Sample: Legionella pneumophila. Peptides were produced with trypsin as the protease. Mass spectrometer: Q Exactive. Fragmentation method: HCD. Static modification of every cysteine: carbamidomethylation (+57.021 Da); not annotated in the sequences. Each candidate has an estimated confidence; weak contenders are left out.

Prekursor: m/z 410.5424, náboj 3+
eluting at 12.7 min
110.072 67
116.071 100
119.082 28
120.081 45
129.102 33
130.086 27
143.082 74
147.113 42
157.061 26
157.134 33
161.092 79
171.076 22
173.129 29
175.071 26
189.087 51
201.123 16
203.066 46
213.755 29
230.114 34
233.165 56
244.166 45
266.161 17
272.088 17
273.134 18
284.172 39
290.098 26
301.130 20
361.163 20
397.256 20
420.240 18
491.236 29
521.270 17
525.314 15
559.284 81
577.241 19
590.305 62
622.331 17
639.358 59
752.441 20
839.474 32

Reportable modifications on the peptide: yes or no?
No modification to report.

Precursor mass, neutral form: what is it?
The expression (m/z − 1.00728) × 3 evaluates to 1228.605 Da.

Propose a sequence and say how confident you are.
STSDSLNQLHK
Confidence: confident

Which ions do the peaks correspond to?
y1 = 147.113, y2 = 284.172, y3 = 397.256, y4 = 525.314, y5 = 639.358, y6 = 752.441, y7 = 839.474, y7++ = 420.240, y9++ = 521.270, b2 = 189.087, y1-H2O = 129.102, y1-NH3 = 130.086, y2-H2O = 266.161, y5-NH3 = 622.331, b2-H2O = 171.076, a2 = 161.092, internal SDS-H2O = 272.088, internal SDS = 290.098, imm H = 110.072

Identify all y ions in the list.
y1, y2, y3, y4, y5, y6, y7 and y9.

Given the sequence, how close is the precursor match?
Calculated m/z 410.5422 implies an error of +0.5 ppm.

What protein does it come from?
Coiled coil domain protein (ceg25, A0A378K4X2), residues 219 to 229.